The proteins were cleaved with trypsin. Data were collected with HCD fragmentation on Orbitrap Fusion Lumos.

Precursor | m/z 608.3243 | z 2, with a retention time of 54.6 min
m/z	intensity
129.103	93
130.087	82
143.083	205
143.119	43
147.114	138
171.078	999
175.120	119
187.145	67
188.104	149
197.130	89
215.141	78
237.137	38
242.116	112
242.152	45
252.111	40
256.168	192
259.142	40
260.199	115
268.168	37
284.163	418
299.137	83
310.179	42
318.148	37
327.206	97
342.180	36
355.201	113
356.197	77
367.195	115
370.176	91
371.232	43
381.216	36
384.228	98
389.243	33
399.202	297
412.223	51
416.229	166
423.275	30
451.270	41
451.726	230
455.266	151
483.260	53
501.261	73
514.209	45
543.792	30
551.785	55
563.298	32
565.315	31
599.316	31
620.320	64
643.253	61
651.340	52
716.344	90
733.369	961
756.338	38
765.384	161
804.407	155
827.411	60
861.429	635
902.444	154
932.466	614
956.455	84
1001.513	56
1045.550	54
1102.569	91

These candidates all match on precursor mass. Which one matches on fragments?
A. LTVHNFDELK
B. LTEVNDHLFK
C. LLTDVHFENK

A, i.e. LTVHNFDELK. For the b and y ions, the match counts are 16 for A, 6 for B and 3 for C.

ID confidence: confident, 99%
Fragment matches: y7^2 451.73, y6 765.38, y7 902.44, y1 147.11, y2 260.20, y1-18 129.10, y9 1102.57, b2-18 197.13, b8 956.46, y1-17 130.09, b2 215.14, y8^2 501.26, a2 187.15, b7 827.41, y8 1001.51, y9^2 551.79, y5 651.34, internal HNFD 514.21, y3-18 371.23, b4 451.27, y3 389.24, b5 565.32, p-18^2 599.32, a4 423.28